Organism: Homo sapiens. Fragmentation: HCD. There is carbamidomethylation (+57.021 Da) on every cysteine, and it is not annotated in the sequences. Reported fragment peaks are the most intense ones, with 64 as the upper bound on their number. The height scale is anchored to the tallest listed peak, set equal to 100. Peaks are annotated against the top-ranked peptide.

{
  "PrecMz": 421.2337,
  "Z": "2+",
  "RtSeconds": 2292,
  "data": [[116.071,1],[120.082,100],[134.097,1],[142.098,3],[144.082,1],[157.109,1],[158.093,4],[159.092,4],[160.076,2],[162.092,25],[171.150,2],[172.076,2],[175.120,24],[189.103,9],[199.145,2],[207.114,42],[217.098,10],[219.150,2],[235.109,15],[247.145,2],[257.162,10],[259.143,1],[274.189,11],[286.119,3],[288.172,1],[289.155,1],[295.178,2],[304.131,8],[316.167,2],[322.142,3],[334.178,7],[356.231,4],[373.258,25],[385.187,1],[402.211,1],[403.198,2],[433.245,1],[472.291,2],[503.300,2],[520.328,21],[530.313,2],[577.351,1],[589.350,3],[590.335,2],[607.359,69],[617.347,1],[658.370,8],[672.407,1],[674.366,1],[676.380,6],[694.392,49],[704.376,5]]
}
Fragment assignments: 120.082 = imm F, 157.109 = y1-18, 158.093 = y1-17, 171.150 = int VV-28, 175.120 = y1, 199.145 = int VV, 207.114 = a2, 217.098 = b2-18, 219.150 = int FV-28, 235.109 = b2, 247.145 = int FV, 257.162 = y2-17, 274.189 = y2, 295.178 = y5-18^2, 304.131 = b3-18, 316.167 = int SFV-18, 322.142 = b3, 334.178 = int SFV, 356.231 = y3-17, 373.258 = y3, 433.245 = int SFVV, 503.300 = y4-17, 520.328 = y4, 589.350 = y5-18, 590.335 = y5-17, 607.359 = y5, 676.380 = y6-18, 694.392 = y6
Putative IDs:
1. FSSFVVR (0.99)
Modifications: none; Formula: C40H60N10O10; Theoretical neutral mass: 840.4494 Da; Precursor mass error: +4.1 ppm; Species: Homo sapiens; Precursor neutral mass: 840.453 Da; Order taken from the database: none